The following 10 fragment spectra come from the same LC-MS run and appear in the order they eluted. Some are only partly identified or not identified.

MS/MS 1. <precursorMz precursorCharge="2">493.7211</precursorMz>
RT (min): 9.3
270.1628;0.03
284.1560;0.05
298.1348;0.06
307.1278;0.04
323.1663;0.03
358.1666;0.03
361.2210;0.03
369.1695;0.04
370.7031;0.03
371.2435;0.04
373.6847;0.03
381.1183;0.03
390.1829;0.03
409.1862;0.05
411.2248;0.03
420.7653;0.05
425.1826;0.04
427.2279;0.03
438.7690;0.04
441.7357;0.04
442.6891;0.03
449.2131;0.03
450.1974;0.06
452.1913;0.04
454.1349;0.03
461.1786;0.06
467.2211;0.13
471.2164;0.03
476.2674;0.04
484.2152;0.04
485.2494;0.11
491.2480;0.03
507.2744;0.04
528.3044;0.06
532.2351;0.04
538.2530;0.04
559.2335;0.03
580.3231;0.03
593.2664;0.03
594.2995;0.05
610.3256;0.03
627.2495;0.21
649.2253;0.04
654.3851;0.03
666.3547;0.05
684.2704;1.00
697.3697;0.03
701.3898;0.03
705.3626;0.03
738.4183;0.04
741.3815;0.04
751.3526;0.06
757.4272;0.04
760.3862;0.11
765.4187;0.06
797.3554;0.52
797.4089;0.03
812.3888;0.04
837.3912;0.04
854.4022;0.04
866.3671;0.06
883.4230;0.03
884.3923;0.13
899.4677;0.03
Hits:
1. TSLGC(cam)YER selected as M+1	99%
Mods: carbamidomethylation on C5
Molecular formula: C40H64N12O15S
Calculated monoisotopic mass: 984.4335 Da
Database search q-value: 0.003
What each peak is:
467.2211,y(3) +YER
627.2495,y(4) +C(cam)
684.2704,y(5) +G
797.3554,y(6) +L
884.3923,y(7) +S
449.2131,y(3)-H2O
450.1974,y(3)-NH3
866.3671,y(7)-H2O
284.1560,b(3)-H2O
484.2152,precursor-H2O^2
381.1183,internal GC(cam)Y

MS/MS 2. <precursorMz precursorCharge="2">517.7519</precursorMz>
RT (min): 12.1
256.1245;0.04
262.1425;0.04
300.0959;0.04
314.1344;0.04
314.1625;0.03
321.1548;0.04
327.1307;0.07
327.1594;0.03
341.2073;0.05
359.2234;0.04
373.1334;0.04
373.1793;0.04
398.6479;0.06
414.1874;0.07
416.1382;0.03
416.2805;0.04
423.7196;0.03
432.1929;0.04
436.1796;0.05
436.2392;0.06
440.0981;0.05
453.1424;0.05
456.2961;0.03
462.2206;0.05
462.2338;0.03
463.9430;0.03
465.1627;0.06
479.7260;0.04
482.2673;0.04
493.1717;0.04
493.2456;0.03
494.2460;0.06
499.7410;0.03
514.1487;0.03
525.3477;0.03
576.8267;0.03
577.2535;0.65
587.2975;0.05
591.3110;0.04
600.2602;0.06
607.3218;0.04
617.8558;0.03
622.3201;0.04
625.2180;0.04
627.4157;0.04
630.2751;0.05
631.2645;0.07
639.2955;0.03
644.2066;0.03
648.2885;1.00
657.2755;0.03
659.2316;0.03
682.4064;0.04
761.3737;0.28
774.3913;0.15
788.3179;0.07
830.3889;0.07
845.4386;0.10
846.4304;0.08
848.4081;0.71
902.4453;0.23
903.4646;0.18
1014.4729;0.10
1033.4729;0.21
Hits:
1. MGADENGIVK selected as M+1	80%
2. something else	20%
What each peak is:
416.2805,y(4)
774.3913,y(7) +DEN
845.4386,y(8) +A
902.4453,y(9) +G
788.3179,b(8)

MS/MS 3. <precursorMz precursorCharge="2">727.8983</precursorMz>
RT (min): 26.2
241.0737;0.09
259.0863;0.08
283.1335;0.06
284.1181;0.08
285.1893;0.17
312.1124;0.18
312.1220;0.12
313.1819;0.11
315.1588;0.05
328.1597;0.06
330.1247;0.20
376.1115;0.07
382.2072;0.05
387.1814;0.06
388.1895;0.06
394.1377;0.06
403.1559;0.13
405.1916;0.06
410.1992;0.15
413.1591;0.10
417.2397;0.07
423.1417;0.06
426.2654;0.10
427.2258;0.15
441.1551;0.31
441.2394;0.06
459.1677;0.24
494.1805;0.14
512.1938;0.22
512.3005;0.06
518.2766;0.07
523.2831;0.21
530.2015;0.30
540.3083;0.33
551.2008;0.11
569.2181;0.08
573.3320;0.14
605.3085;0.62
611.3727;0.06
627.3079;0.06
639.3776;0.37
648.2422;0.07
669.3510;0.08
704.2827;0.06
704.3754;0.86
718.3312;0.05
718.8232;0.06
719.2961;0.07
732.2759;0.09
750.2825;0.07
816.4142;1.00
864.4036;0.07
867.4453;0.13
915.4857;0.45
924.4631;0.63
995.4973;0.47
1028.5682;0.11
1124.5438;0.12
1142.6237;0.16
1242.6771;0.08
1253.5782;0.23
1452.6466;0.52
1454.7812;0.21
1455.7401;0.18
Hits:
1. AAAVNIVPNSTGAAKA	90%
Mods: none
Molecular formula: C62H107N19O21
Calculated monoisotopic mass: 1453.7889 Da
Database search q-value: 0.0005
Specificity: one end was not made by the enzyme
What each peak is:
417.2397,y(5)
605.3085,y(7) +ST
816.4142,y(9) +PN
915.4857,y(10) +V
1028.5682,y(11) +I
1142.6237,y(12) +N
313.1819,b(4)
427.2258,b(5) +N
540.3083,b(6) +I
639.3776,b(7) +V
410.1992,b(5)-NH3
523.2831,b(6)-NH3
285.1893,a(4)
1454.7812,precursor
426.2654,internal VNIV

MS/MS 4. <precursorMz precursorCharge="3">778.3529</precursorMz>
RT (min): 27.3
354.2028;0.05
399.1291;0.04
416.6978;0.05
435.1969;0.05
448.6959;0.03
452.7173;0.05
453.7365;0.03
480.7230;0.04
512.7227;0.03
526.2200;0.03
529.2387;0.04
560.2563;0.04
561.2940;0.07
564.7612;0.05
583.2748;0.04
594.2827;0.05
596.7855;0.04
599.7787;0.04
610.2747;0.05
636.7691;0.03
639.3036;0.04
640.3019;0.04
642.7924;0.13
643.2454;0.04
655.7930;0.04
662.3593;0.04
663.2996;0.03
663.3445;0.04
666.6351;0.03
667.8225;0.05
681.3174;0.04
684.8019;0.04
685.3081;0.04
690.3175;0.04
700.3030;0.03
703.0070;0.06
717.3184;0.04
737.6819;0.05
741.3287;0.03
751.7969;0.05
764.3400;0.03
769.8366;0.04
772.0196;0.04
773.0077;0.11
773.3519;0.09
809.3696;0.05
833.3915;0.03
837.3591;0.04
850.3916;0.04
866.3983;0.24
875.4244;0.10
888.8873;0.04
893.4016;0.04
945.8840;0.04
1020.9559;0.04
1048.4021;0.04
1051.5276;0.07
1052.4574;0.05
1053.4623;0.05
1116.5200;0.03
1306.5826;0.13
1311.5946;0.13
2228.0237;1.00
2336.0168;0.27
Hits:
1. (cam)-TLHPDNMAAGPASYGMTDTLGR	15%
2. TLH(cam)PDNMAAGPASYGMTDTLGR	5%
3. TLHPDNMAAGPASYGM(cam)TDTLGR	5%
4. something else	75%
Same sequence; the site is what is uncertain.
What each peak is, taking the likeliest candidate:
561.2940,y(5)
662.3593,y(6) +T
663.2996,y(13)^2
866.3983,b(7)
833.3915,y(8)-NH3
416.6978,y(8)-H2O^2
690.3175,y(14)-NH3^2
717.3184,b(6)-H2O

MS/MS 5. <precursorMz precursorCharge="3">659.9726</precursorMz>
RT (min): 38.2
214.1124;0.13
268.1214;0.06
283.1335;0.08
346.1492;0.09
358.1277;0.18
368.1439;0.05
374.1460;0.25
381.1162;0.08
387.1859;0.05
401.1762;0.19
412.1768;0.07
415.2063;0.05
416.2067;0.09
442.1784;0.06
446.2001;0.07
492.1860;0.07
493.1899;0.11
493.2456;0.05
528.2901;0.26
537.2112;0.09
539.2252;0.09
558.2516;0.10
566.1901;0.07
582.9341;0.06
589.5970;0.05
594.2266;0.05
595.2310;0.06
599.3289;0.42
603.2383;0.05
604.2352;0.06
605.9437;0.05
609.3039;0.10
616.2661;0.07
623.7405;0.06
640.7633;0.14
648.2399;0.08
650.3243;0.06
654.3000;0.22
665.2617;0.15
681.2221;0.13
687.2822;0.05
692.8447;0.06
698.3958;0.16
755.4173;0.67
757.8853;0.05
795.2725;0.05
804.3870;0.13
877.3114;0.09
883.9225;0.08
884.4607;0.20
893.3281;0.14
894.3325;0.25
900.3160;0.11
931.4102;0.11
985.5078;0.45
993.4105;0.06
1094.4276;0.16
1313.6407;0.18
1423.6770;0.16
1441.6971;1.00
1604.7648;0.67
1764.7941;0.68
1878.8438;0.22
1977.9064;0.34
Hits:
1. VNC(cam)YGANDVTEGVAIMHK	99%
Mods: carbamidomethylation on C3
Molecular formula: C83H132N24O28S2
Calculated monoisotopic mass: 1976.9084 Da
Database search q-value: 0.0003
Specificity: one end was not made by the enzyme
What each peak is:
415.2063,y(3) +MHK
528.2901,y(4) +I
599.3289,y(5) +A
698.3958,y(6) +V
755.4173,y(7) +G
884.4607,y(8) +E
985.5078,y(9) +T
1313.6407,y(12) +NDV
692.8447,y(13)^2 +A
1441.6971,y(14) +G
1604.7648,y(15) +Y
1764.7941,y(16) +C(cam)
1878.8438,y(17) +N
374.1460,b(3) +VNC(cam)
537.2112,b(4) +Y
594.2266,b(5) +G
665.2617,b(6) +A
894.3325,b(8) +ND
993.4105,b(9) +V
1423.6770,y(14)-H2O
931.4102,y(17)-NH3^2
648.2399,b(6)-NH3
877.3114,b(8)-NH3
346.1492,a(3)
654.3000,precursor-NH3^3
1977.9064,precursor
387.1859,internal VTEG

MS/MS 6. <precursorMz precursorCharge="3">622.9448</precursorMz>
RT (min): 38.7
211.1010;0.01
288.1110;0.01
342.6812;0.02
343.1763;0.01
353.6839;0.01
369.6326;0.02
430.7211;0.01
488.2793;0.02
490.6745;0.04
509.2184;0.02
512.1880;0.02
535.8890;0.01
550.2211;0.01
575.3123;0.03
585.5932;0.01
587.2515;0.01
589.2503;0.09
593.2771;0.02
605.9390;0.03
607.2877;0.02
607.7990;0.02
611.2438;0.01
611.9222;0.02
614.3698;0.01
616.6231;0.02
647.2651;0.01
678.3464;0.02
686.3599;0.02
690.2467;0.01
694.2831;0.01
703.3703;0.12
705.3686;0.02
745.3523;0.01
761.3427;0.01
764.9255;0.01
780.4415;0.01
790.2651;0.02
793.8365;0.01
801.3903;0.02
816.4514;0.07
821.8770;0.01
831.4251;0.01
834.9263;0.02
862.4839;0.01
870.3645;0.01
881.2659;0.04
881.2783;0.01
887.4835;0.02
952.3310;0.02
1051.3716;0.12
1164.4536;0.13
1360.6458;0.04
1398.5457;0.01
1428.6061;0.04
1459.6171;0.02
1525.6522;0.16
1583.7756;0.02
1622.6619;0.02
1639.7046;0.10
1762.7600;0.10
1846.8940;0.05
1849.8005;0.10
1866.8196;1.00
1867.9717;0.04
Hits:
1. NLNPDEC(cam)VALGASVQGGK + a calcium ion in place of two protons (+37.947 Da) (site open)	90%
What each peak is:
488.2793,y(5)
575.3123,y(6) +S
703.3703,y(8) +GA
816.4514,y(9) +L
887.4835,y(10) +A
1428.6061,y(14)
1525.6522,y(15) +P
509.2184,y(15)^3
1639.7046,y(16) +N
881.2783,b(7)
1051.3716,b(9) +VA
1164.4536,b(10) +L
343.1763,y(8)-H2O^2
1622.6619,y(16)-NH3
1866.8196,precursor

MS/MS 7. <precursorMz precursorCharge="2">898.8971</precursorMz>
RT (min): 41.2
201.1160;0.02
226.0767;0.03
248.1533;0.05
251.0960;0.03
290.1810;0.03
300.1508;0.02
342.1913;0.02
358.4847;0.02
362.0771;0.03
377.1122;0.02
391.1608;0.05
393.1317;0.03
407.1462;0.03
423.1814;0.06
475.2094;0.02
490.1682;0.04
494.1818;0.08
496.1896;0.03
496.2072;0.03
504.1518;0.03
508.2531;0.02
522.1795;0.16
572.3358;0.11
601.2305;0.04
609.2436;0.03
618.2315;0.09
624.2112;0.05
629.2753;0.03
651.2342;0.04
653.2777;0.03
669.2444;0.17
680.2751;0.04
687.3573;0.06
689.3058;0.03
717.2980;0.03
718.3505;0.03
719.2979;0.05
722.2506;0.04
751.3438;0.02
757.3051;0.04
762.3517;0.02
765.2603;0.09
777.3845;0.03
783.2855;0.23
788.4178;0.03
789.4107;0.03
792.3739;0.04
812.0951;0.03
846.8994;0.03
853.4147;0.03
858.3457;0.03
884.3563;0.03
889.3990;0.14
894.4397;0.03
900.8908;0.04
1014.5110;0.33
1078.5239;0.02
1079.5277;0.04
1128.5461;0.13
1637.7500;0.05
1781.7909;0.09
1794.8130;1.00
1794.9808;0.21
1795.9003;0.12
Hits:
1. DYNEFNPETDPNITK	90%
Mods: none
Molecular formula: C78H113N19O30
Calculated monoisotopic mass: 1795.7901 Da
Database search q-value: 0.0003
Specificity: one end was not made by the enzyme
What each peak is:
572.3358,y(5)
687.3573,y(6) +D
788.4178,y(7) +T
1014.5110,y(9) +PE
1128.5461,y(10) +N
393.1317,b(3) +DYN
522.1795,b(4) +E
669.2444,b(5) +F
783.2855,b(6) +N
751.3438,y(13)-NH3^2
651.2342,b(5)-H2O
251.0960,a(2)
494.1818,a(4)
391.1608,internal NEF

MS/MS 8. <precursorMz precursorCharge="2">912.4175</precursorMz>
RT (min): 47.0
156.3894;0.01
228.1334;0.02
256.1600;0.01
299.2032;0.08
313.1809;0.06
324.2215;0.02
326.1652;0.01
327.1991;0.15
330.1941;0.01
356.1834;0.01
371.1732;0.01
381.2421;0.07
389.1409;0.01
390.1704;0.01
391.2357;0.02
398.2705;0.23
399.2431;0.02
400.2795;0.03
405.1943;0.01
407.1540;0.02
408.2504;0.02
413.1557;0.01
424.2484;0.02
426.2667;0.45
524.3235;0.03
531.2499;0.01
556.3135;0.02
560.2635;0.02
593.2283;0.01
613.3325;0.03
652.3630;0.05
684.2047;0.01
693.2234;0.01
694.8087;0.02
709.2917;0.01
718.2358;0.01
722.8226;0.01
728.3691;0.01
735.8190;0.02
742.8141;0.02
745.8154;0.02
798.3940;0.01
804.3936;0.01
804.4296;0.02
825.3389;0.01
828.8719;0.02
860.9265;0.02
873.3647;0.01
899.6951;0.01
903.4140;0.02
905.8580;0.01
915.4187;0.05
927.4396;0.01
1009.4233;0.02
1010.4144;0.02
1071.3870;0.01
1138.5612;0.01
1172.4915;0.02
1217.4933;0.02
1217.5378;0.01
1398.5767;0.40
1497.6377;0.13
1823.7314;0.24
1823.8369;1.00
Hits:
1. GIGVVPEYGSSDDQWSK	75%
2. something else	25%
What each peak is:
1009.4233,y(9)
1172.4915,y(10) +Y
1398.5767,y(12) +PE
1497.6377,y(13) +V
228.1334,b(3) +GIG
327.1991,b(4) +V
426.2667,b(5) +V
652.3630,b(7) +PE
531.2499,y(4)-NH3
903.4140,precursor-H2O^2
1823.8369,precursor

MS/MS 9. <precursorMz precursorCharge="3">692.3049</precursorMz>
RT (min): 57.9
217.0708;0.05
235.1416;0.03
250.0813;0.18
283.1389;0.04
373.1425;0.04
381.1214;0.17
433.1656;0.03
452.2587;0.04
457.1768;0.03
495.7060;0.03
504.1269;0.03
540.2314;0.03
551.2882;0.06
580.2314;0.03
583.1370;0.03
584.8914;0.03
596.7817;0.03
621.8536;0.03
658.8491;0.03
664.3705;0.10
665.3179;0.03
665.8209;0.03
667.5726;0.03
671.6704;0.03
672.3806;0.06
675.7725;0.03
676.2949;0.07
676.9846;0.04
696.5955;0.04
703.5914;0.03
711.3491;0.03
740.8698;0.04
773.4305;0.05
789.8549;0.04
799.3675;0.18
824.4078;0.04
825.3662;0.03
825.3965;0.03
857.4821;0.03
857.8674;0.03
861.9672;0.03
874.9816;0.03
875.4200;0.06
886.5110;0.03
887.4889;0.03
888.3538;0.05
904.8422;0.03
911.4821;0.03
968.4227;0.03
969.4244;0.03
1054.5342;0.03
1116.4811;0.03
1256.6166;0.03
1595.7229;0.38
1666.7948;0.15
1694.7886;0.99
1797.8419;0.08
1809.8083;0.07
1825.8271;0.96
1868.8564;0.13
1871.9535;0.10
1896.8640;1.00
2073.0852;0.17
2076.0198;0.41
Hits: no confident match

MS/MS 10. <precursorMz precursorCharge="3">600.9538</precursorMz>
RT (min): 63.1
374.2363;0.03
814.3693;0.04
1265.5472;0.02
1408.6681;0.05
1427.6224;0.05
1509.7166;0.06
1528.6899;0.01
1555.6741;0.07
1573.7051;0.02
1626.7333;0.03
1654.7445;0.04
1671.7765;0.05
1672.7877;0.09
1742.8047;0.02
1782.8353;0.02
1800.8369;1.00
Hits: unknown

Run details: Digested with trypsin.